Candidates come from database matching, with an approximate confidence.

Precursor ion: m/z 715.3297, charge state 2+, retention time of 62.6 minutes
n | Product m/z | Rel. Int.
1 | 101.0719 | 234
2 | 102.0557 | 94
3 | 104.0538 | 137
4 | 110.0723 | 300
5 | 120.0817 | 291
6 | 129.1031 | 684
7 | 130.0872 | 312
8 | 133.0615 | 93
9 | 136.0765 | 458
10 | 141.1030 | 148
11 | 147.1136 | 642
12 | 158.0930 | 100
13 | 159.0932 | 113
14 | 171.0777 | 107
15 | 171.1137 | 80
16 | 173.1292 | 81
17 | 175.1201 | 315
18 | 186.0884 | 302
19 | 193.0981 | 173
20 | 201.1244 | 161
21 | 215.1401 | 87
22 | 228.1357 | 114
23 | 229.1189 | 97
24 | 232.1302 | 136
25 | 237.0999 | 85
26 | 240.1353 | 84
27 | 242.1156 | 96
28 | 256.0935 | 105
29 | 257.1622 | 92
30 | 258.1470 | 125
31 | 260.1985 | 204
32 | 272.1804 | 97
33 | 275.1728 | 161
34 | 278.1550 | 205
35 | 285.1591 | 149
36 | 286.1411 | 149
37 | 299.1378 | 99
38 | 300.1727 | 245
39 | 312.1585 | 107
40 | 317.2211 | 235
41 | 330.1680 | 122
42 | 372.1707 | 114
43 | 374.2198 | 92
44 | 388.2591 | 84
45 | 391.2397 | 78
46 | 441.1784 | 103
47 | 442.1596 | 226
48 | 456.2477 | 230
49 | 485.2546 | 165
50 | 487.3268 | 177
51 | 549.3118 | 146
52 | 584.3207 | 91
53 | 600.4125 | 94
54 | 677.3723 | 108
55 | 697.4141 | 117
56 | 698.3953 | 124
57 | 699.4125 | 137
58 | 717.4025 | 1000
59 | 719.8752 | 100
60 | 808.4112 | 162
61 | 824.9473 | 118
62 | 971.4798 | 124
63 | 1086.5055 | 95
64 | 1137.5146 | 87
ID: QGSADYMQGTIMK (prob. 99%)
PTMs: none; Chemical formula: C59H96N16O21S2; Theoretical neutral mass: 1428.6377 Da; Intensity explained: 37%; Cleavages seen: 9 of 12; Measured neutral mass: 1428.645 Da; Termini: one end was not made by the enzyme; Order taken from the database: Q1-G2, S3-A4, G9-T10
Ions assigned:
a1: 101.0719
imm. M: 104.0538
y1-H2O: 129.1031
y1-NH3: 130.0872
imm. Y: 136.0765
y1: 147.1136
a2: 158.0930
b2: 186.0884
b3-NH3: 256.0935
y2: 278.1550
y3: 391.2397
b5-H2O: 441.1784
b5-NH3: 442.1596
y5: 549.3118
y6: 677.3723
y7: 808.4112
y8: 971.4798
y9: 1086.5055

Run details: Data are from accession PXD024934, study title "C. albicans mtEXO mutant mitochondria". The specimen is from Candida albicans. Experimental condition: material: isolated mitochondria; extract: FASP trypsin digest. Proteolysis was carried out with trypsin. Tandem mass spectra were obtained on LTQ Orbitrap Elite by means of HCD fragmentation.